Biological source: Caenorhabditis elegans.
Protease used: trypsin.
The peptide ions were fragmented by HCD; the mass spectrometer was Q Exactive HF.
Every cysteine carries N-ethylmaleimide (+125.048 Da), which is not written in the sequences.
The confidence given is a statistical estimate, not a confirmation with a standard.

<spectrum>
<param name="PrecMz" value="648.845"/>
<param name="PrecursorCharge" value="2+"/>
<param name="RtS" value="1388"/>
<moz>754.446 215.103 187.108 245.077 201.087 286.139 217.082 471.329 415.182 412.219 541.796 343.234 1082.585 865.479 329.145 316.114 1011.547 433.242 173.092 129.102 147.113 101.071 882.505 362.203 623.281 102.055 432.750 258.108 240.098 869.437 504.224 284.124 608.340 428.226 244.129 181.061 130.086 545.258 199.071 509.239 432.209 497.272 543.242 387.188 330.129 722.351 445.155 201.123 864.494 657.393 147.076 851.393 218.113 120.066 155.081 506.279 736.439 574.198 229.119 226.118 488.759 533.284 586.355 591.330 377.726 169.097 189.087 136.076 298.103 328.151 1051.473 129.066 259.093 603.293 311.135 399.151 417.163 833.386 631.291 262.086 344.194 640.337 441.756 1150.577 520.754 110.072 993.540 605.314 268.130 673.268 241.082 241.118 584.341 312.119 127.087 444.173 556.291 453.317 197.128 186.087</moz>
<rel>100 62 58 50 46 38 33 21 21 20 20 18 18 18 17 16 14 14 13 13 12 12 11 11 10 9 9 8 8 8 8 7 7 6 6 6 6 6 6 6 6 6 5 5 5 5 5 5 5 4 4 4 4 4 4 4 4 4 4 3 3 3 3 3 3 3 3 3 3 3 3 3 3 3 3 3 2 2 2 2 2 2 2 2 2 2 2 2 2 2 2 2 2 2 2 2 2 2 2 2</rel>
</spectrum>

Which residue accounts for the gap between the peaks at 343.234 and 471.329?
gap=128.095; residue=lysine (K); residue mass=128.095

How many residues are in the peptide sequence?
12 residues long.

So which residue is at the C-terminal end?
K = lysine.

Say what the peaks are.
147.11 (y1), 343.23 (y3), 471.33 (y4), 586.36 (y5), 657.39 (y6), 754.45 (y7), 377.73 (y7^2), 882.51 (y8), 441.76 (y8^2), 1011.55 (y9), 506.28 (y9^2), 1082.59 (y10), 541.80 (y10^2), 591.33 (y11^2), 215.10 (b2), 286.14 (b3), 415.18 (b4), 543.24 (b5), 1150.58 (b11), 129.10 (y1-H2O), 130.09 (y1-NH3), 453.32 (y4-H2O), 736.44 (y7-H2O), 864.49 (y8-H2O), 865.48 (y8-NH3), 432.75 (y8-H2O^2), 433.24 (y8-NH3^2), 993.54 (y9-H2O), 497.27 (y9-H2O^2), 533.28 (y10-NH3^2), 268.13 (b3-H2O), 187.11 (a2), 387.19 (a4), 169.10 (internal PA), 173.09 (internal AE-CO), 197.13 (internal PV), 201.09 (internal AE), 226.12 (internal QP), 240.10 (internal EQ-H2O), 244.13 (internal DK), 258.11 (internal EQ), 284.12 (internal PAD), 311.14 (internal AEQ-H2O), 329.15 (internal AEQ), 412.22 (internal PADK), 608.34 (internal PADKPV), 101.07 (imm Q), 102.06 (imm E)

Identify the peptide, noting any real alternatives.
DVAEQPADKPVK (confidence 99%)

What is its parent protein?
CSD domain-containing protein (cey-1, O62213), residues 6 to 17.

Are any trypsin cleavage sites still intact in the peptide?
No, none.

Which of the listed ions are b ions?
b2, b3, b4, b5 and b11.

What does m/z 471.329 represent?
At m/z 471.329: y4, corresponding to the last 4 residues (KPVK), charge 1+.